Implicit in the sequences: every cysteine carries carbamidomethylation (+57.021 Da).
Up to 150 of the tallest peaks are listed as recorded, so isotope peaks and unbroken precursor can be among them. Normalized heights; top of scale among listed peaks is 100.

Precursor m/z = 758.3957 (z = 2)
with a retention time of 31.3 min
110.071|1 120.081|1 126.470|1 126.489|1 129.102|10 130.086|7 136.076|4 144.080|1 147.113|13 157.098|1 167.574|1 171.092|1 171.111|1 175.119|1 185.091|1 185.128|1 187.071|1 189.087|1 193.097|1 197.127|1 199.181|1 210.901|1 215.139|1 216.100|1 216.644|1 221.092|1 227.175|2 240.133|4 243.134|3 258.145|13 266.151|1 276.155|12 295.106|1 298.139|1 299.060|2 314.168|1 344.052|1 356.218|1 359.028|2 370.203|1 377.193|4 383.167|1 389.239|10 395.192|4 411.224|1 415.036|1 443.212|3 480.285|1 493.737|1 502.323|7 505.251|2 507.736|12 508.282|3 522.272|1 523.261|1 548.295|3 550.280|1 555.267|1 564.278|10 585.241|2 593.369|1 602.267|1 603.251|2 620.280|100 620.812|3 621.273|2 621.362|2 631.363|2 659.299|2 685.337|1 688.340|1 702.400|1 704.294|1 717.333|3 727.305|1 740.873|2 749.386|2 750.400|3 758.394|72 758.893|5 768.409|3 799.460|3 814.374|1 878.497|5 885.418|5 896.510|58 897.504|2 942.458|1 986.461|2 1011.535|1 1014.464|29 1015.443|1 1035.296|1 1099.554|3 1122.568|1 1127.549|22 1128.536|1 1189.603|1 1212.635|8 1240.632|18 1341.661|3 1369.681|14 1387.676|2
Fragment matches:
147.113,y1
276.155,y2
389.239,y3
502.323,y4
631.363,y5
702.400,y6
799.460,y7
896.510,y8
1011.535,y9
221.092,b2
377.193,b3
505.251,b4
620.280,b5
717.333,b6
885.418,b8
443.212,b8++
1014.464,b9
507.736,b9++
1127.549,b10
564.278,b10++
1240.632,b11
1369.681,b12
685.337,b12++
129.102,y1-H2O
130.086,y1-NH3
258.145,y2-H2O
878.497,y8-H2O
1122.568,y10-NH3
602.267,b5-H2O
603.251,b5-NH3
555.267,b10-H2O++
193.097,a2
1099.554,a10
1212.635,a11
749.386,precursor-H2O++
758.394,precursor++
199.181,int. LL-CO
215.139,int. EL-CO
227.175,int. LL
243.134,int. EL
266.151,int. PPA
298.139,int. PAE
356.218,int. ELL
395.192,int. PPAE
411.224,int. PAEL
621.362,int. PPAELL
136.076,Y immonium
758.893,precursor++ 13C
Rank 1: GYRQDPPAELLEK
Match confidence: confident
Modifications: none
Calculated mass: 1514.7729 Da
Bonds covered: 11 of 12
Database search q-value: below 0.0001
Taxon: Sordaria macrospora
Order not fixed by the main ion series: G1-Y2

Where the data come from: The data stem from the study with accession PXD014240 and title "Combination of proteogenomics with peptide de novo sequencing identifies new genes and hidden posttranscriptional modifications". The biological material was derived from Sordaria macrospora. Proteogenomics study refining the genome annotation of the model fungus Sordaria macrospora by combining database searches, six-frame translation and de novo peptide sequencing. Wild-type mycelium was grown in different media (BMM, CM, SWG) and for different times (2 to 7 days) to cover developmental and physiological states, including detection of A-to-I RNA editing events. The enzyme used for digestion was trypsin.